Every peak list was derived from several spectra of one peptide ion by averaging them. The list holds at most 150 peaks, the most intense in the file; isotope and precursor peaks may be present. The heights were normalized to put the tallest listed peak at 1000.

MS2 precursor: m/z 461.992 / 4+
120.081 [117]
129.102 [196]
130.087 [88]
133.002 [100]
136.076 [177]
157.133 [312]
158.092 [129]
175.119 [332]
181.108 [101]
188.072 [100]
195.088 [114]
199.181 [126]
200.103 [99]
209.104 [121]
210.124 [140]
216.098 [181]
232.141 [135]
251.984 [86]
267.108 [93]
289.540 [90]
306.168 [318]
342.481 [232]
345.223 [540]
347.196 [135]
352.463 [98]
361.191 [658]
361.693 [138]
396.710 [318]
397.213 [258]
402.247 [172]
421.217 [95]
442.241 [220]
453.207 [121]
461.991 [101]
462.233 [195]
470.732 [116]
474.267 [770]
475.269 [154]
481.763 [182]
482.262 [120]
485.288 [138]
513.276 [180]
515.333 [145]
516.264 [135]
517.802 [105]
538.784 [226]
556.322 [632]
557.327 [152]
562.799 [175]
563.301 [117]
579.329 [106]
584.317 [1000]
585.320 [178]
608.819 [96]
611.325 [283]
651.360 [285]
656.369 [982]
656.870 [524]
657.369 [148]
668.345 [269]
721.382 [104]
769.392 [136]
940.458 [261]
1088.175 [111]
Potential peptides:
1. RVGEAAHALGNTGHEIGR | 99%
Modifications: none
Molecular formula: C76H125N29O25
Protein's organism: Homo sapiens
Fragment ions: 175.119: y1; 232.141: y2; 345.223: y3; 474.267: y4; 611.325: y5; 306.168: y5^2+; 668.345: y6; 769.392: y7; 940.458: y9; 470.732: y9^2+; 562.799: y11^2+; 421.217: y12^3+; 442.241: b4; 513.276: b5; 584.317: b6; 721.382: b7; 361.191: b7^2+; 396.710: b8^2+; 481.763: b10^2+; 538.784: b11^2+; 158.092: y1-NH3; 120.081: b2-NH3^2+; 608.819: b13-H2O^2+; 485.288: a5; 556.322: a6; 461.991: p^4+; 181.108: internal AH-CO; 195.088: internal GH; 209.104: internal AH; 216.098: internal NT; 267.108: internal HE; 361.693: b7^2+ isotope; 397.213: b8^2+ isotope; 475.269: y4 isotope; 482.262: b10^2+ isotope; 557.327: a6 isotope; 563.301: y11^2+ isotope; 585.320: b6 isotope

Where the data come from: The material is from Homo sapiens. How were the ions fragmented? By HCD.